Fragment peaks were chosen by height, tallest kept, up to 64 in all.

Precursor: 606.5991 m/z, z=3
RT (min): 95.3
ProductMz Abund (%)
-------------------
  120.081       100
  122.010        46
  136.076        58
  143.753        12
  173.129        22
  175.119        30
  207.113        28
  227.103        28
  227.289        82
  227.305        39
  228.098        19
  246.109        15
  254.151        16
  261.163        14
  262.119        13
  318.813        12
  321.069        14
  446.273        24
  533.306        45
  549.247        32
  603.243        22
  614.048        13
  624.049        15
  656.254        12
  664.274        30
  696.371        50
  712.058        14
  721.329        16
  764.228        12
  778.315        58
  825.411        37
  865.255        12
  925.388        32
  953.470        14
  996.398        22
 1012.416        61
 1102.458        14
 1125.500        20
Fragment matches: 136.08 -> imm Y, 696.37 -> y6, 533.31 -> y5, 825.41 -> y7, 175.12 -> y1, 446.27 -> y4, 603.24 -> b6, 228.10 -> b3-H2O, 721.33 -> y12++, 246.11 -> b3, 953.47 -> y8
Top hit: TSGMPEIC(mmts)QEYSGTLR
Probability: 99%
Mods: methylthio (MMTS) blocking on C8
Molecular formula: C74H120N20O27S3
Monoisotopic mass: 1816.7794 Da
Precursor mass error: -2.2 ppm
Intensity explained: 30%
Bond coverage: 9 of 15
Taxon: Homo sapiens
Order not fixed by the main ion series: T1-G3, P5-E6, I7-C8, G13-L15

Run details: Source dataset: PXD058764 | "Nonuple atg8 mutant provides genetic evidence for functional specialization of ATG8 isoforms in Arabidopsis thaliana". The sample was taken from Arabidopsis thaliana. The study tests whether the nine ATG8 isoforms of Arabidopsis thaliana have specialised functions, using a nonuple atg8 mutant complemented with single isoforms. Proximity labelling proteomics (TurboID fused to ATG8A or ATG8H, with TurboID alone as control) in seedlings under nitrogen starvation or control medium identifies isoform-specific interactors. The sample: strain: Col-0; material: seedlings, 7-day-old; extract: streptavidin pull-down of biotinylated proteins, on-bead trypsin digest. Digestion of the proteins employed trypsin. Fragment spectra were generated by HCD and measured on Orbitrap Exploris 480.